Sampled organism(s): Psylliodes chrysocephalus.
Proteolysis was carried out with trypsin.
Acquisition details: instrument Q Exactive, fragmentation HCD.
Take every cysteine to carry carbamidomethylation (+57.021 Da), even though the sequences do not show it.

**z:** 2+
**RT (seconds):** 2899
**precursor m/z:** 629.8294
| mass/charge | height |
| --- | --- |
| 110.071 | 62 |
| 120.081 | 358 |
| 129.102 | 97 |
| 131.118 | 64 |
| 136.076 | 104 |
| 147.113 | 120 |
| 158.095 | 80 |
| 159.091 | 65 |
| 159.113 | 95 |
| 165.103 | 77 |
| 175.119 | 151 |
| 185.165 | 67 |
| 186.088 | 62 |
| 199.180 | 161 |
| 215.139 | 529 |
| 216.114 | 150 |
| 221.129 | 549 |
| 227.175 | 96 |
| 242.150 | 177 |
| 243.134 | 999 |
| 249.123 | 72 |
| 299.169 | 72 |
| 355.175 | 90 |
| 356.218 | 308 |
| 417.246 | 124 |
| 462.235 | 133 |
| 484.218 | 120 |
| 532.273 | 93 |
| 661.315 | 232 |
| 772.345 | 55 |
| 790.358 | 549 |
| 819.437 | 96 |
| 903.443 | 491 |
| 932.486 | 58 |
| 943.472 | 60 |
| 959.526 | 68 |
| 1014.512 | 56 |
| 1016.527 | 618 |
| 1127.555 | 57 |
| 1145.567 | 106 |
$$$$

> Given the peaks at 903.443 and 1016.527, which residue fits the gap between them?
For a gap of 113.084, the match is leucine or isoleucine (L/I), with residue mass 113.084.

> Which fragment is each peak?
ion	m/z
y(1)	175.119
y(3)	417.246
y(4)	532.273
y(5)	661.315
y(6)	790.358
y(7)	903.443
y(8)	1016.527
y(9)	1145.567
b(2)	243.134
b(3)	356.218
y(1)-NH3	158.095
y(6)-H2O	772.345
y(9)-H2O	1127.555
a(2)	215.139
LL-CO internal	199.180
LL internal	227.175

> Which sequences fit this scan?
IQ(deam)LLEEDLER
Confidence: 0.99

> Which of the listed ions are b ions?
b2 and b3.

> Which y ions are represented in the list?
y1, y3, y4, y5, y6, y7, y8 and y9.